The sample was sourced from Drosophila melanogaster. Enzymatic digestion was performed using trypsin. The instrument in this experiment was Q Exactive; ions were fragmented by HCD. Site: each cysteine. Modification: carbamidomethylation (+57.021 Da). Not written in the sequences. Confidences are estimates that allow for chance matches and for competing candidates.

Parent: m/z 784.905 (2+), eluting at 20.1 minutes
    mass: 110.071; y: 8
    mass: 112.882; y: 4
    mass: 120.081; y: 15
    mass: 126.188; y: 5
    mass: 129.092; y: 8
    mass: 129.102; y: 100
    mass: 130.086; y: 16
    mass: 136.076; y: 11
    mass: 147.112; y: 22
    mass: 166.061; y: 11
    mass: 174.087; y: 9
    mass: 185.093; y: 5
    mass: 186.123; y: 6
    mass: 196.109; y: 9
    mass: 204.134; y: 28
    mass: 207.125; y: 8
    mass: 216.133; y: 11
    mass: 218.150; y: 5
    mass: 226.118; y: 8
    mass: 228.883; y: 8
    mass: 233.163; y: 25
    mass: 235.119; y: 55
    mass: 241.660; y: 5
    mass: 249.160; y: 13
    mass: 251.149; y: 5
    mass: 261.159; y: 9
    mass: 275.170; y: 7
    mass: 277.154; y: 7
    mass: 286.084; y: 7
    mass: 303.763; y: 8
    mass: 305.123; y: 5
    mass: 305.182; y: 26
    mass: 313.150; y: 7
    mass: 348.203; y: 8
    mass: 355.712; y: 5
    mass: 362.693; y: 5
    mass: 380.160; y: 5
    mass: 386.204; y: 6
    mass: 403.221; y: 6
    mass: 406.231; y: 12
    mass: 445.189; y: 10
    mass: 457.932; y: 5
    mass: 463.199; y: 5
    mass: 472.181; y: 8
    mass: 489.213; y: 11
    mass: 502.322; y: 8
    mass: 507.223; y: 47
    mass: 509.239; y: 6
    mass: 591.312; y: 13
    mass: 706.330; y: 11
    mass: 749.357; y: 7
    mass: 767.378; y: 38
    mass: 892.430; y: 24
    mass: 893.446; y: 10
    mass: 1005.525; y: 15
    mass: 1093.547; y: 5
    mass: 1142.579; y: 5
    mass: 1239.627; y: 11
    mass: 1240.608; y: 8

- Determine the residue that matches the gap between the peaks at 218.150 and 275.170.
  gap=57.020; residue=glycine (G); residue mass=57.021

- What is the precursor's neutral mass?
  Result 1567.795 Da; calc: (m/z − 1.00728) × 2.

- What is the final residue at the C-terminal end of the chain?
  K (lysine).

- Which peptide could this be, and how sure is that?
  NSKPHISVDTSQGAK
Conf.: very high

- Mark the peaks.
  y1 147.112, y2 218.150, y3 275.170, y6 591.312, y7 706.330, y9 892.430, y10 1005.525, y11 1142.579, y12 1239.627, y1-H2O 129.102, y1-NH3 130.086, y4-NH3 386.204, b3-NH3 313.150, a2 174.087, int PHI 348.203, imm(H) 110.071